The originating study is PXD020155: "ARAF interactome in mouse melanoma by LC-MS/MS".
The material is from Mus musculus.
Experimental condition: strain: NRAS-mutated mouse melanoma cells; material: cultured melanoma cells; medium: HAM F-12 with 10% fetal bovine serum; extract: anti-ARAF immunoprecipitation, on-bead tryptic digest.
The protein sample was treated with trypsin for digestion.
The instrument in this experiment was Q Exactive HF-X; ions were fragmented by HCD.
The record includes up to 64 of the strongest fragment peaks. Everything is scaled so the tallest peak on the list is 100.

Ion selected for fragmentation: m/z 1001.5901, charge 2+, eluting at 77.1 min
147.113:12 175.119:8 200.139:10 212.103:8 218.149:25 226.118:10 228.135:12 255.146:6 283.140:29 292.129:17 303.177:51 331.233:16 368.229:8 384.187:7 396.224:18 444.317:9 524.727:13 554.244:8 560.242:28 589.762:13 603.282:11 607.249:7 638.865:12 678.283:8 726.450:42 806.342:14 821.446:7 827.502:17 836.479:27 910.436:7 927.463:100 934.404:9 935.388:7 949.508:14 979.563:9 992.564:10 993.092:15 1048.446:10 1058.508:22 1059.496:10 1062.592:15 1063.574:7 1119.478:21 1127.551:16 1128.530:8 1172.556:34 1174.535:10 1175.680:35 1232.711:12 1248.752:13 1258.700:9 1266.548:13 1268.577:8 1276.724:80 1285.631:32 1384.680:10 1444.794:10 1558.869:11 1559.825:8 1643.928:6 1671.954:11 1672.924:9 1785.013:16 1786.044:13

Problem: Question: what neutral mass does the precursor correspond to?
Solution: 2001.166 Da, calculated as (m/z − 1.00728) × 2.

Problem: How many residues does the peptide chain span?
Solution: The peptide is 18 residues long.

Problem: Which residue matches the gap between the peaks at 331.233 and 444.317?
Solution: The difference is 113.084, which corresponds to leucine or isoleucine (L/I), residue mass 113.084.

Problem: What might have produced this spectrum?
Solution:
1. TTLRYSVQLLTPANLLAK	99%

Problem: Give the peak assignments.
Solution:
y1 147.113
y2-18 200.139
y2 218.149
internal PAN 283.140
y3 331.233
internal TPAN 384.187
internal PANL 396.224
y4 444.317
b11^2 638.865
y7 726.450
b7 821.446
y8 827.502
b15^2 836.479
b8 949.508
b9 1062.592
b10 1175.680
b11-18 1258.700
b11 1276.724
b14 1558.869
b15 1671.954
b16 1785.013

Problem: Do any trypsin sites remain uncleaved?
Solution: Missed after R4; count 1.

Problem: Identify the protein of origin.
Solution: RuvB-like 1 (Ruvbl1, P60122), residues 401 to 418.